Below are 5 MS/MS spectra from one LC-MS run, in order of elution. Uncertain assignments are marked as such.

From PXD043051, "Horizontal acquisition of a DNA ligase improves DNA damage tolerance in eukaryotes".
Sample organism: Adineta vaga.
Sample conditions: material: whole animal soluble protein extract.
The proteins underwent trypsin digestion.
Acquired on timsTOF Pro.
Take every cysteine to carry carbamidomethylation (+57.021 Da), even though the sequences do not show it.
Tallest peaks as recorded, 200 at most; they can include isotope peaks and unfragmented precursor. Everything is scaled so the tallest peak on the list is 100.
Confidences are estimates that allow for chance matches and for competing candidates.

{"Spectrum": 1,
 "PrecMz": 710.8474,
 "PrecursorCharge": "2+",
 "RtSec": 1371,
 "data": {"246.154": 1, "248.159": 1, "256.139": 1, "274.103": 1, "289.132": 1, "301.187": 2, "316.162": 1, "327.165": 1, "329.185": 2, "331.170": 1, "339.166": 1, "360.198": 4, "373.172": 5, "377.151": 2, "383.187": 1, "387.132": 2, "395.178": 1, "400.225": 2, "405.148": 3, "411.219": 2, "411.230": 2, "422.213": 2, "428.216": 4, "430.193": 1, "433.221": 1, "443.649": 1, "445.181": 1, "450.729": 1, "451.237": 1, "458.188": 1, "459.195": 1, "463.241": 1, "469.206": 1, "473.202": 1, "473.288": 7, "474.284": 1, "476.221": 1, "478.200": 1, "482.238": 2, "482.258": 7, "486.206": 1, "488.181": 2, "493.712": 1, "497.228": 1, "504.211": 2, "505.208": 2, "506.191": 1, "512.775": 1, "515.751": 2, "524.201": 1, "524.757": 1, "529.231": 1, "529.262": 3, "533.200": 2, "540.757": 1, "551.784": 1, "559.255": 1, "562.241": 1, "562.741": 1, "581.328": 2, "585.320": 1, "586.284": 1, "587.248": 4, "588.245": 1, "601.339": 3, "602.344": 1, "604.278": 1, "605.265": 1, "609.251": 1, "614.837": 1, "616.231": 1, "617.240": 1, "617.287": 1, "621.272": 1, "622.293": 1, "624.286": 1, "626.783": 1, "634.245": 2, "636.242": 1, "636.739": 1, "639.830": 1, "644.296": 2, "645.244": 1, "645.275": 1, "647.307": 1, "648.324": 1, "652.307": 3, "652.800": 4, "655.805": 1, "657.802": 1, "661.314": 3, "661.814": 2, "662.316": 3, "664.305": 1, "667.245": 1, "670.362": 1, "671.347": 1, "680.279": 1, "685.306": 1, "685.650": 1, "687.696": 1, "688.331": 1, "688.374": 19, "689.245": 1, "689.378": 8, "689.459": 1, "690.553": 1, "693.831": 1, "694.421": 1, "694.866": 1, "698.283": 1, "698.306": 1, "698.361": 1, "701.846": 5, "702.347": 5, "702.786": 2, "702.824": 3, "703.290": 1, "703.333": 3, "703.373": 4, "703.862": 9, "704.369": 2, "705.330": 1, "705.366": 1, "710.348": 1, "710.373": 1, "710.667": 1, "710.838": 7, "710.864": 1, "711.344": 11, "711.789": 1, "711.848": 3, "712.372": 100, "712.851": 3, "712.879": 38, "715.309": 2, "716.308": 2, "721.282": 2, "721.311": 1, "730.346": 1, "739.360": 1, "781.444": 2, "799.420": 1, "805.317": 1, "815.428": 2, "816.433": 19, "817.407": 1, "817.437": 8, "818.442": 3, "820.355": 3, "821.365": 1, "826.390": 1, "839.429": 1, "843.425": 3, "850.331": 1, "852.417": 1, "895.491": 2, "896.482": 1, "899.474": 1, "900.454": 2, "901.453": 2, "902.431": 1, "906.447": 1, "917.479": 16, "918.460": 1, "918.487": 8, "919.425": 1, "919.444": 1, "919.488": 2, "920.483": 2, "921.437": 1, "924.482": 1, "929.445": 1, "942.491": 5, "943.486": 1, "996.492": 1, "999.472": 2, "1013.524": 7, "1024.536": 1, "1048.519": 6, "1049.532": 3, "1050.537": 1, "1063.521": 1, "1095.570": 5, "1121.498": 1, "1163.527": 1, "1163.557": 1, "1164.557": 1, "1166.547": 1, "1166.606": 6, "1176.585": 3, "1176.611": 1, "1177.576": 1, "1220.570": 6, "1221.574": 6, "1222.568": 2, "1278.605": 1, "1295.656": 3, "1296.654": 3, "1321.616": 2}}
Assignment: unidentified

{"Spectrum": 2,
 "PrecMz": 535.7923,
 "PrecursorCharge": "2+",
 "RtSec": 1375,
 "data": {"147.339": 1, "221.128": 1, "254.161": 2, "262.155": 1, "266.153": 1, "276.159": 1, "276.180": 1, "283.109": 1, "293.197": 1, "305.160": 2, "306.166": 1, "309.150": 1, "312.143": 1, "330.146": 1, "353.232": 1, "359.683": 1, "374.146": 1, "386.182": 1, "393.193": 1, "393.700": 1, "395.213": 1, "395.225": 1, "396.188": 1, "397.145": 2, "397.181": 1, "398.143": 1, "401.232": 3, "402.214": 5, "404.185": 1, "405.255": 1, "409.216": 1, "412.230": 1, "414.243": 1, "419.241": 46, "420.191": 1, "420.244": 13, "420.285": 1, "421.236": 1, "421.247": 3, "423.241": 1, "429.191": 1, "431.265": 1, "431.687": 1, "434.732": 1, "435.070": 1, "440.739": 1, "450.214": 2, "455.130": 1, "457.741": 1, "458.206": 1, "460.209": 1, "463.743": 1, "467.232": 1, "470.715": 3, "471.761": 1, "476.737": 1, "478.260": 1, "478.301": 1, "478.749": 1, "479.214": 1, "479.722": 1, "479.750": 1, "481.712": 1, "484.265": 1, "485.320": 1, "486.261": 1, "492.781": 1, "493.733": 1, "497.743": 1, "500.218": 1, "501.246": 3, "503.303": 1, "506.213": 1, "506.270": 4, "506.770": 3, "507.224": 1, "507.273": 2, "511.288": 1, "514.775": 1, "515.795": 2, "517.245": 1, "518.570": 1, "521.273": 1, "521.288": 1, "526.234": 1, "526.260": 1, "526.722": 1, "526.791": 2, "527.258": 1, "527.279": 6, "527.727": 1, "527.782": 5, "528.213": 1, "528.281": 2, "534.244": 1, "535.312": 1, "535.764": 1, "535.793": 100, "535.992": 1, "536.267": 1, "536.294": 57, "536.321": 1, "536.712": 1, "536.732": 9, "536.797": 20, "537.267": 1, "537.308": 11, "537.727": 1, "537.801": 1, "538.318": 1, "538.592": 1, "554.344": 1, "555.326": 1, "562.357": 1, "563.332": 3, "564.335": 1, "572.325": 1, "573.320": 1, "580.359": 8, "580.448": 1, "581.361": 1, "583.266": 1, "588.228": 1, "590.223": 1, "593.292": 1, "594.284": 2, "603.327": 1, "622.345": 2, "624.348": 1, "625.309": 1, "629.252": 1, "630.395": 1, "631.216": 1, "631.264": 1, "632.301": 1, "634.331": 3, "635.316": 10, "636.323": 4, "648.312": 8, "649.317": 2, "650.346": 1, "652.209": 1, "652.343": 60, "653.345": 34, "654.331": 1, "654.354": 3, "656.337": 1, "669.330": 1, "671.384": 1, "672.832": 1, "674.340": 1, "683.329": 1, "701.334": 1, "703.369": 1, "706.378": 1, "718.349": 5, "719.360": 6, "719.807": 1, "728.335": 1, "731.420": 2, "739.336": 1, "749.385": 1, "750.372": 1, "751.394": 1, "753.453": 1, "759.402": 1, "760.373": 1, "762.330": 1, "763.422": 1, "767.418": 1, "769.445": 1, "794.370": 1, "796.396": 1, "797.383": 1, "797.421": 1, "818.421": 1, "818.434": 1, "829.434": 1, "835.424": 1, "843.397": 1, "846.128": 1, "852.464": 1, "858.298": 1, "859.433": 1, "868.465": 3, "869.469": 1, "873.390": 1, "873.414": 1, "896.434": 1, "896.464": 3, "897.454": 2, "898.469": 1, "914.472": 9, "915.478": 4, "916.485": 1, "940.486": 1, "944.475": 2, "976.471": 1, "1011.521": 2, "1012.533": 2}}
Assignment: RPVPSDPFR
Confidence: probable, 95%
Could also be: none found
Ion assignments:
254.161: b2
305.160: y2-NH3
353.232: b3
359.683: y6²⁺
401.232: y3-H2O
402.214: y3-NH3
409.216: y7²⁺
419.241: y3
420.244: y3 iso1
421.247: y3 iso2
457.741: y8²⁺
517.245: y4-NH3
526.791: prec-H2O²⁺
527.279: prec-NH3²⁺
527.782: prec-NH3²⁺ iso1
528.281: prec-NH3²⁺ iso2
535.793: prec²⁺
536.294: prec²⁺ iso1
593.292: PVPSDP internal
624.348: a6
634.331: b6-H2O
635.316: b6-NH3
636.323: b6-NH3 iso1
652.343: b6
653.345: b6 iso1
654.354: b6 iso2
701.334: y6-NH3
718.349: y6
749.385: b7
868.465: a8
869.469: a8 iso1
896.464: b8
897.454: y8-NH3
914.472: y8
915.478: y8 iso1
916.485: y8 iso2

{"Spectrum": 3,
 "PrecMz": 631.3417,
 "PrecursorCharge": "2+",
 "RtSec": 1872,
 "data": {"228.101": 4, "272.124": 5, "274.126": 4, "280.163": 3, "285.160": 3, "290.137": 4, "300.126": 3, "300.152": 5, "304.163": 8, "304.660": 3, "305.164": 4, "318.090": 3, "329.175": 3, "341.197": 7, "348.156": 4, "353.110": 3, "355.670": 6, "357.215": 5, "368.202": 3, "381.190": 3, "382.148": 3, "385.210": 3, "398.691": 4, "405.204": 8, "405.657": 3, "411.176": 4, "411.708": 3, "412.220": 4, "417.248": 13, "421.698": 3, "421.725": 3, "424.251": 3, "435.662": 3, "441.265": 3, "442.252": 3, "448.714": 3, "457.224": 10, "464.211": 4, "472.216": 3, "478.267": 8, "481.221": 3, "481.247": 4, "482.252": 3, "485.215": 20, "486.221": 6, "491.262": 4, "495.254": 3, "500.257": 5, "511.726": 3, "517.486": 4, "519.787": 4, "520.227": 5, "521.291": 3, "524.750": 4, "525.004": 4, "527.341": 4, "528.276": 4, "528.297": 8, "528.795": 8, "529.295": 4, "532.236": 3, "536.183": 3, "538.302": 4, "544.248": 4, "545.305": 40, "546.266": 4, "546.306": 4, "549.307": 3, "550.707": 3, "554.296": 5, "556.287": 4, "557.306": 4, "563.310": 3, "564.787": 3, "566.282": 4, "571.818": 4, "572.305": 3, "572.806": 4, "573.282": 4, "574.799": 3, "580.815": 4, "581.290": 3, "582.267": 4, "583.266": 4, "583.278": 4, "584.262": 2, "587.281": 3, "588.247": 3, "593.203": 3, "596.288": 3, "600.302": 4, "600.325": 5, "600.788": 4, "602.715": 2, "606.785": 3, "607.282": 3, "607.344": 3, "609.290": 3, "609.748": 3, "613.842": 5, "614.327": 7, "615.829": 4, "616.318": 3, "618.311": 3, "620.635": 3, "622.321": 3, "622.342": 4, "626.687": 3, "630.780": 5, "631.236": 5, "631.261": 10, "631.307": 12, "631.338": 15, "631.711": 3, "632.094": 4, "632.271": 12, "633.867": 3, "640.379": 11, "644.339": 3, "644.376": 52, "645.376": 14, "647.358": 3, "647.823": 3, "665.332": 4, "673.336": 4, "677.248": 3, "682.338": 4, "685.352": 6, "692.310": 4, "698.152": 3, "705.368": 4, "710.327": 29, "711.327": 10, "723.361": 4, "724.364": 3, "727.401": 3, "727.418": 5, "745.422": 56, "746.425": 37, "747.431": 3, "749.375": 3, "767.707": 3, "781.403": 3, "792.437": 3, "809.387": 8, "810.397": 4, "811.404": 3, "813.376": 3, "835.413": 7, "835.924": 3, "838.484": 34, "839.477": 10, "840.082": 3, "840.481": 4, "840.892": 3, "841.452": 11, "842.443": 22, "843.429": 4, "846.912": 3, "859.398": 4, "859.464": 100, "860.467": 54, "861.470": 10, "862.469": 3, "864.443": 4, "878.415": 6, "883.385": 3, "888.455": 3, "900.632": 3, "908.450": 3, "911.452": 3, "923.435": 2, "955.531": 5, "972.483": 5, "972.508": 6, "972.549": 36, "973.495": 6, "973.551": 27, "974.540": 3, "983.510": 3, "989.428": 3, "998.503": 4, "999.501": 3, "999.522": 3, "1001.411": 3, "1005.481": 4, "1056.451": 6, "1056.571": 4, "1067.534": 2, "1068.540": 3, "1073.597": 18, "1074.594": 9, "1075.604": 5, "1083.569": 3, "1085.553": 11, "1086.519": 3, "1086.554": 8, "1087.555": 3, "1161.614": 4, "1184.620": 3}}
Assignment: unassigned

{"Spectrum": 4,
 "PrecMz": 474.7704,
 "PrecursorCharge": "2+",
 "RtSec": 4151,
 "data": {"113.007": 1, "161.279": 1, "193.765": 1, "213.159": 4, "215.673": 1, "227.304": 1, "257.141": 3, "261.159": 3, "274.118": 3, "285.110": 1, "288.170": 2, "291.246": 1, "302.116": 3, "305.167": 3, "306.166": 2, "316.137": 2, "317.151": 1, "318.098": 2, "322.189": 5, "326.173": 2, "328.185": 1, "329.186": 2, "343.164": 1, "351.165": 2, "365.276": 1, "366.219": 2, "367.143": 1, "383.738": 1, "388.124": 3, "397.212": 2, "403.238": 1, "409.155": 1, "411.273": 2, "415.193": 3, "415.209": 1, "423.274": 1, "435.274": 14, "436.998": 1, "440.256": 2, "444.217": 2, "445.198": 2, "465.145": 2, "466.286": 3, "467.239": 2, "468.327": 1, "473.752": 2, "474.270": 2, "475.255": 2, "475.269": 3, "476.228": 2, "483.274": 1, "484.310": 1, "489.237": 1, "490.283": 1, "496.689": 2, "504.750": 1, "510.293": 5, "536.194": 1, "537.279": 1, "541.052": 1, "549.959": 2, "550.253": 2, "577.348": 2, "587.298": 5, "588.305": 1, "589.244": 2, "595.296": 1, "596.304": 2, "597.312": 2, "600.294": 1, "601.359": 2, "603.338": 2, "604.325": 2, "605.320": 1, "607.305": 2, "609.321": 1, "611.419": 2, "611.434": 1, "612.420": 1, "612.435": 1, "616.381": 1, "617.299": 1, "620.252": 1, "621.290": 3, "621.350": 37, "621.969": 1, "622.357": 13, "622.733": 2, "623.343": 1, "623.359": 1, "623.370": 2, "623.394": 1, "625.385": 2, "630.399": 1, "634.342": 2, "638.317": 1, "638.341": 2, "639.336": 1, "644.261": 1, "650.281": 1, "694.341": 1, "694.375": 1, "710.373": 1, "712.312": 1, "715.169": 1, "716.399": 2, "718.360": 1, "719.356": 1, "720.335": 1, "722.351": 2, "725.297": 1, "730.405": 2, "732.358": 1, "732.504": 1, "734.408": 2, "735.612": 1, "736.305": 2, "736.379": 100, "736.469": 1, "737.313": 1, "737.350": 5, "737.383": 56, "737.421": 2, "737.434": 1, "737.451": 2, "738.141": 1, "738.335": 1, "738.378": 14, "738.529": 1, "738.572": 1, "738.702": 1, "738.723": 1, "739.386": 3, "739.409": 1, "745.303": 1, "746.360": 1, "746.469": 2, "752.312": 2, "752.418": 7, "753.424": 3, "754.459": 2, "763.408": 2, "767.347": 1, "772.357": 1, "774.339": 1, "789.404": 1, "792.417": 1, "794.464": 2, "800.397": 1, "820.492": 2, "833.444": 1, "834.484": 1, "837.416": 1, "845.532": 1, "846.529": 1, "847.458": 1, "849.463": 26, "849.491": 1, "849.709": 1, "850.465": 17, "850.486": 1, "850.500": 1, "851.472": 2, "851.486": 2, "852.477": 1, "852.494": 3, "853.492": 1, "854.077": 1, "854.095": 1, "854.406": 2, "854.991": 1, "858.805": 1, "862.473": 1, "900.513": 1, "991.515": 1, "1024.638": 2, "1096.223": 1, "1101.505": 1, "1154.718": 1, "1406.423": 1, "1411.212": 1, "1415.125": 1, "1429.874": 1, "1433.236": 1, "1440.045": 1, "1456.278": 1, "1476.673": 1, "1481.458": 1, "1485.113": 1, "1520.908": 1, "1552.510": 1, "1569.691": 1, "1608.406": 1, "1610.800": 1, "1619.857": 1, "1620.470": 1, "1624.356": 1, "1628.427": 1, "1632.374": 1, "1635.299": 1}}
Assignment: VIDWIFR
Confidence: probable, 85%
Could also be: other (unlikely, 15%)
Ion assignments:
213.159: b2
261.159: IF internal
274.118: DW-CO internal
302.116: DW internal
305.167: y2-NH3
322.189: y2
328.185: b3
435.274: y3
603.338: y4-H2O
604.325: y4-NH3
621.350: y4
622.357: y4 iso1
623.359: y4 iso2
718.360: y5-H2O
719.356: y5-NH3
736.379: y5
849.463: y6
850.465: y6 iso1
851.472: y6 iso2
852.477: y6 iso3

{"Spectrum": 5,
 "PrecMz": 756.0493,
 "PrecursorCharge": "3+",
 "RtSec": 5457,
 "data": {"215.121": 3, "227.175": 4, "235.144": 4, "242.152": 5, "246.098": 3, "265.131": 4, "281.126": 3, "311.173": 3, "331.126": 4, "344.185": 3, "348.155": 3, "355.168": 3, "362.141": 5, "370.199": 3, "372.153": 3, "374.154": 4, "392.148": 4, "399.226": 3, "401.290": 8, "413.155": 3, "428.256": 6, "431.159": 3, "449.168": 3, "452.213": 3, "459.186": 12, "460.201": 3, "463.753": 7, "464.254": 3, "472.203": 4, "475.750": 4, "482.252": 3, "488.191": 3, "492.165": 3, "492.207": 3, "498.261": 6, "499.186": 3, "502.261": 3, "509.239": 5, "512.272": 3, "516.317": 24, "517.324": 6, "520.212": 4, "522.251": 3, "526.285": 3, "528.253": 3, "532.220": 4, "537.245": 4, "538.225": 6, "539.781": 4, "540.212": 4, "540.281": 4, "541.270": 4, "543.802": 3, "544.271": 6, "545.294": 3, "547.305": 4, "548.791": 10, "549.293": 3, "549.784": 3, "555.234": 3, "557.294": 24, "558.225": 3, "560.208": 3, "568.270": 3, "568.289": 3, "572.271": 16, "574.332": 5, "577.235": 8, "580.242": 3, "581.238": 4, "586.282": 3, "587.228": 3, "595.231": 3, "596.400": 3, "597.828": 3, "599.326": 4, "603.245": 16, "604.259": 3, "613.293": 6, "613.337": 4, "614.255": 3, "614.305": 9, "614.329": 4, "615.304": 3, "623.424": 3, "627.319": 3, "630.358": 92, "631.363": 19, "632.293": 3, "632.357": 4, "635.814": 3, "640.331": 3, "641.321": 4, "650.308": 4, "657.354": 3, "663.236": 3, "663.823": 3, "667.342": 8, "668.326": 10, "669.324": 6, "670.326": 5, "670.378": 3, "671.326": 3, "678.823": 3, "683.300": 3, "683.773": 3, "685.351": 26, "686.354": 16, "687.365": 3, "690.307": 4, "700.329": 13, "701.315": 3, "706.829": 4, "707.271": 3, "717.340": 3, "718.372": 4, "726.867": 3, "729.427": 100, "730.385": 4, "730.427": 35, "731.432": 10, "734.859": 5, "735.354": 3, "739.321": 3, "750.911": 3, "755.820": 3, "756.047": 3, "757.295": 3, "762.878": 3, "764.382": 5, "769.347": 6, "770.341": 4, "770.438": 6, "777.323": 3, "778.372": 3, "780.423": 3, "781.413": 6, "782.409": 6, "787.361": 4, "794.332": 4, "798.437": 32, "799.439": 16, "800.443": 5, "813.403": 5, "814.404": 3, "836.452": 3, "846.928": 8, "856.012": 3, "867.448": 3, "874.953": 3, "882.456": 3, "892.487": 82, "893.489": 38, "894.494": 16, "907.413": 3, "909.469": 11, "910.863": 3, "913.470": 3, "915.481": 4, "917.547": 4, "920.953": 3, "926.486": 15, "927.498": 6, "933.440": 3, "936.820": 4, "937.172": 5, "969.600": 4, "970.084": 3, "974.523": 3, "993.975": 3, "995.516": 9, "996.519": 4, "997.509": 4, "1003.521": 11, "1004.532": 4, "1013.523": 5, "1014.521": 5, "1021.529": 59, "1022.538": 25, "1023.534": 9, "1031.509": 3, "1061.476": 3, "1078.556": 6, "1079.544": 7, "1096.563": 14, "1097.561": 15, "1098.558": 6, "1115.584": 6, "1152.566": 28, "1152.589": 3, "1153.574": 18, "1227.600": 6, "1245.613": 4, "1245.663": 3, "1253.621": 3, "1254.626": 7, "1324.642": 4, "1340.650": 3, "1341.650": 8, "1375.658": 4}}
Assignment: none found